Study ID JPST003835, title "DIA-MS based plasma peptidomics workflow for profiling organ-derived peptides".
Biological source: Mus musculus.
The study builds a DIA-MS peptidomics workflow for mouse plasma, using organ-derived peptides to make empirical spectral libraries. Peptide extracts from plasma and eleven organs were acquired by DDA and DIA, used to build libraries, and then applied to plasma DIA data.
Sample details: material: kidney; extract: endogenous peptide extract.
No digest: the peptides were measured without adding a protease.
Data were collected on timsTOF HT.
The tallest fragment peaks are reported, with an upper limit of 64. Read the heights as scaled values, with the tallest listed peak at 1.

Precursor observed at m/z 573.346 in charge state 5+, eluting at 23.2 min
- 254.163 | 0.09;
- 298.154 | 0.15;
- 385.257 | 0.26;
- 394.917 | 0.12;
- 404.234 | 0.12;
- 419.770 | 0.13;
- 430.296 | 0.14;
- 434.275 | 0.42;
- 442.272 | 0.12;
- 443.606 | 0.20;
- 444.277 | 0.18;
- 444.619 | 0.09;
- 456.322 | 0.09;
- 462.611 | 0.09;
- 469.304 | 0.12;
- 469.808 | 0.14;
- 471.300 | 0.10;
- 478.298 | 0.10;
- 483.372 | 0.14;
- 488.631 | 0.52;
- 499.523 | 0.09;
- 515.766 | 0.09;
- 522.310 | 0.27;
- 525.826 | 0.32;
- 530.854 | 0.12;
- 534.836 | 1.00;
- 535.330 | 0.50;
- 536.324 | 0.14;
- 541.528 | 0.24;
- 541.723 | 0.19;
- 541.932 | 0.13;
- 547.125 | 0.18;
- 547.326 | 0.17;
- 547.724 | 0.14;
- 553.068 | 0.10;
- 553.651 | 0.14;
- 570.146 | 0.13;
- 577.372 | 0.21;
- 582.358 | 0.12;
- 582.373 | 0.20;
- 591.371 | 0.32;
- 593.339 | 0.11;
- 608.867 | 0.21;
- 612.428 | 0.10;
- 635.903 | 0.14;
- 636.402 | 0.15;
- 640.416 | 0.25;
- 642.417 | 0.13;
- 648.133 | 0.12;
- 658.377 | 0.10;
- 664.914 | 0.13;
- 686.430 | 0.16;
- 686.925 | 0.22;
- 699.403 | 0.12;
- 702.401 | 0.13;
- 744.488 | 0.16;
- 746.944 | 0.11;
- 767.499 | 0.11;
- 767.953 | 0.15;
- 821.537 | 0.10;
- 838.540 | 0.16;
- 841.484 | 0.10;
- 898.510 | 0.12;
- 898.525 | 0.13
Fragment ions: b9++ 534.836, b10++ 591.371, b9-H2O++ 525.826, b5+ 640.416, b11+++ 443.606, b10-H2O++ 582.373, y12++ 686.430, y6+ 744.488, y11++ iso1 636.402, y13++ 767.953, y11++ 635.903, y4+ 430.296, b11++ 664.914, b7++ 442.272, internal-PVKKWK 767.499, y14++ 841.484
Peptide candidates:
1) LRKLEKDGKIFYTTTPVKKWKAVL (90%)
Modified residues: none; Elemental formula: C136H224N34O33; Explained intensity: 32%; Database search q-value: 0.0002; Protein: Endoribonuclease LACTB2 (Lactb2, Q99KR3); Position in protein: 265-288; Species: Mus musculus